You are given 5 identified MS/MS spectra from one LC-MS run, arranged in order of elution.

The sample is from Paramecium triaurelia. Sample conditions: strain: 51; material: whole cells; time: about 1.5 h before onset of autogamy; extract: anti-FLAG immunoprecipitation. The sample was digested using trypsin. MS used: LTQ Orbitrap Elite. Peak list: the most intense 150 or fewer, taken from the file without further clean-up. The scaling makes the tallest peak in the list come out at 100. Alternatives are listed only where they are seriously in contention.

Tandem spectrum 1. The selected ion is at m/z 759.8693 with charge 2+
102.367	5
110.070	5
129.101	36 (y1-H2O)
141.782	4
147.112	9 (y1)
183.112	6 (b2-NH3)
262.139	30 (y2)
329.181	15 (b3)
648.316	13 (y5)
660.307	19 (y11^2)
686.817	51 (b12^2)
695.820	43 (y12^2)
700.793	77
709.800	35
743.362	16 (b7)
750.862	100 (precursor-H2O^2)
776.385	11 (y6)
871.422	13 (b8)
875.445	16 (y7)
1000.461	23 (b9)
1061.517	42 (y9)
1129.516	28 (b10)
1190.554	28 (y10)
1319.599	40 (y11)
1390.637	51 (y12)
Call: KAEEGEVQEEKDK (99%)
Molecular formula: C62H103N17O27
Calculated monoisotopic mass: 1517.7209 Da
Explained intensity: 82%

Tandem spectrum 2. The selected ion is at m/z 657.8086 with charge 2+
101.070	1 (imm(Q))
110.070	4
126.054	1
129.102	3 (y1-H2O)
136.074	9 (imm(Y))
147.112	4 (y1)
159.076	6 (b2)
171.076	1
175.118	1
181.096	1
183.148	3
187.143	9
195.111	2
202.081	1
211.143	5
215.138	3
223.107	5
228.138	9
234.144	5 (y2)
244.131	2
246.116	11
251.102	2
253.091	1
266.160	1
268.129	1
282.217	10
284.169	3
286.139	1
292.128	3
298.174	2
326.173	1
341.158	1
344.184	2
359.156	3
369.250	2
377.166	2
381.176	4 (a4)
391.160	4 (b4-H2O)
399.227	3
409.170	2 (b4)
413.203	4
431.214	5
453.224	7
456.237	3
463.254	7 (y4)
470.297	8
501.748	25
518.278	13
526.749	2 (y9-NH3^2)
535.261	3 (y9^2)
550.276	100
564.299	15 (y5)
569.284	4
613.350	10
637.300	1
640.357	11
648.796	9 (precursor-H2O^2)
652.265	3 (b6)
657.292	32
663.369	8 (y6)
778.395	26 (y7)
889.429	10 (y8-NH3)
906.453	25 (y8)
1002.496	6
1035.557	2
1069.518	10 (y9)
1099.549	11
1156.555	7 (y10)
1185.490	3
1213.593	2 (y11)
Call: TGSYQDVTTQSK (90%)
Molecular formula: C54H87N15O23
Calculated monoisotopic mass: 1313.6099 Da
Explained intensity: 33%

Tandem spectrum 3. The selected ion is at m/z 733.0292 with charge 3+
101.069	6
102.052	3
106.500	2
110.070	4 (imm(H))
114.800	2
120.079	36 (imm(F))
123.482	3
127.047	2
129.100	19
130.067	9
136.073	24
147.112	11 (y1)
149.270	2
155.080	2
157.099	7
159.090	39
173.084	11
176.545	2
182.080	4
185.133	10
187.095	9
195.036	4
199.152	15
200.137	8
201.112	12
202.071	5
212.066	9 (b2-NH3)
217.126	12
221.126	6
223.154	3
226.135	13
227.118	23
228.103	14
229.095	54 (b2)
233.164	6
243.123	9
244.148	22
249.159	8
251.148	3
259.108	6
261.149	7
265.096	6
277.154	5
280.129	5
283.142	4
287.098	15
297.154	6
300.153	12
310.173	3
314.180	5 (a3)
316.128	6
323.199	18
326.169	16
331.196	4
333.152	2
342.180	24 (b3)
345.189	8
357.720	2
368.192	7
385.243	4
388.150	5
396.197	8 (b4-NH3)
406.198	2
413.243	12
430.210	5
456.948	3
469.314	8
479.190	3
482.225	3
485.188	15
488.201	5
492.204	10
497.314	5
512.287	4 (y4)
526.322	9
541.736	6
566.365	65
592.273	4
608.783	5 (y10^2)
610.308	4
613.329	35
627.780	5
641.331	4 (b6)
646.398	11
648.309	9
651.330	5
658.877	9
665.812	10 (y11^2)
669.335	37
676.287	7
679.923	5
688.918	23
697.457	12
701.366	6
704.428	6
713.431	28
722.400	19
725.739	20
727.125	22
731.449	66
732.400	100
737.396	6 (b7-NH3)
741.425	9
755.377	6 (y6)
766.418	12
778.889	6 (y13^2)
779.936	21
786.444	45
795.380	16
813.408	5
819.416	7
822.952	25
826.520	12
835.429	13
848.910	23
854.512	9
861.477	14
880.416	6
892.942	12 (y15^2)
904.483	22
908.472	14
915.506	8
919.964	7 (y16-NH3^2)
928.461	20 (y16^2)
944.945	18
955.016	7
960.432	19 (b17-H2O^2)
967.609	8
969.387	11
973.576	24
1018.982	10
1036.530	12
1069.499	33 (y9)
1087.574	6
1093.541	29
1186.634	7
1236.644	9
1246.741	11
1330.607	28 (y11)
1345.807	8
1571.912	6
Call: NNIAIDLINFGEQNEDHLK (90%)
Molecular formula: C95H149N27O33
Calculated monoisotopic mass: 2196.0811 Da
Explained intensity: 17%

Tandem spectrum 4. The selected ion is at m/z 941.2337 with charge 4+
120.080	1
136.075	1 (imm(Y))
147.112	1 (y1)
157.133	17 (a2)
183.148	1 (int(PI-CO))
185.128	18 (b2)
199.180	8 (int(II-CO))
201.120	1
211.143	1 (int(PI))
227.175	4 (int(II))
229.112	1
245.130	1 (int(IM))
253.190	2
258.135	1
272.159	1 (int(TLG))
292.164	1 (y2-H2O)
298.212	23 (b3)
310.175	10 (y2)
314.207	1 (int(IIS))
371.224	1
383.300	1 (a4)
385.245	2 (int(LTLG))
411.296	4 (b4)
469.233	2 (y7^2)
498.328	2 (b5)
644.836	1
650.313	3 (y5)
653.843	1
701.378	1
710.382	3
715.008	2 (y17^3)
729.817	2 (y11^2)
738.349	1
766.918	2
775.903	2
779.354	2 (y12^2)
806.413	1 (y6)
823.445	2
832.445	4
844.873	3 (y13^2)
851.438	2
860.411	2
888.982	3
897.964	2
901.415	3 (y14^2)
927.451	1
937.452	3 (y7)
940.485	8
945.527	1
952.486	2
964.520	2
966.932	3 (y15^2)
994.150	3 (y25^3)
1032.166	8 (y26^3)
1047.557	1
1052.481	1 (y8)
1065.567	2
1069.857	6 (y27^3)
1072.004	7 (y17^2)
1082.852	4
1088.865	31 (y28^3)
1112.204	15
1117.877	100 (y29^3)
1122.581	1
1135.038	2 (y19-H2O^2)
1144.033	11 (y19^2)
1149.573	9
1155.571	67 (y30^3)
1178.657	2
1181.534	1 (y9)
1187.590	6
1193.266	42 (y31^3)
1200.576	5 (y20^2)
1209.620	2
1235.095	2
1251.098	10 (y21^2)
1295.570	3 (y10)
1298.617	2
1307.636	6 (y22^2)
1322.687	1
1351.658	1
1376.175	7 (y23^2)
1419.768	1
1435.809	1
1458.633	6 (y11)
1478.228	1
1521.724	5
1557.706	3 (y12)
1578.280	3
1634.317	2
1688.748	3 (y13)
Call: AIIISGLNTQHLTLGSPIMIMVYNEDMRPQDYK (99%)
Molecular formula: C166H269N43O50S3
Calculated monoisotopic mass: 3760.8991 Da
Explained intensity: 81%

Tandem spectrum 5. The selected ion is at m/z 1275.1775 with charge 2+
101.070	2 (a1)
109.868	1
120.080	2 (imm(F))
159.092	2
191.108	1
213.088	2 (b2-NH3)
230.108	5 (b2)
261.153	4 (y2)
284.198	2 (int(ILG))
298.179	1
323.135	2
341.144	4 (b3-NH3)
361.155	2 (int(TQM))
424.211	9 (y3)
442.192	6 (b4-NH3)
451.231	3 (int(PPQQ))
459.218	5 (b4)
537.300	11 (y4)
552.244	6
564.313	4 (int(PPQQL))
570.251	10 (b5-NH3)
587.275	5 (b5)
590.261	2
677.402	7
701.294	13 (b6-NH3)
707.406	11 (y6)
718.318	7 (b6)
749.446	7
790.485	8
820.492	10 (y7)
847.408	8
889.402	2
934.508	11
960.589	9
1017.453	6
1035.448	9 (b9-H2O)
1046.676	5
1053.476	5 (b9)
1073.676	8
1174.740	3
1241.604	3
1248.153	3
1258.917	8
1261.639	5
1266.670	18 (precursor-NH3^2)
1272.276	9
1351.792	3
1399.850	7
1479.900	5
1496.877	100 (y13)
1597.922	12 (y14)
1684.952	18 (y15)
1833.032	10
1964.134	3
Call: QTQTQMFSTPPQQLILGIIYNK (99%)
Molecular formula: C115H185N29O34S
Calculated monoisotopic mass: 2548.3359 Da
Explained intensity: 66%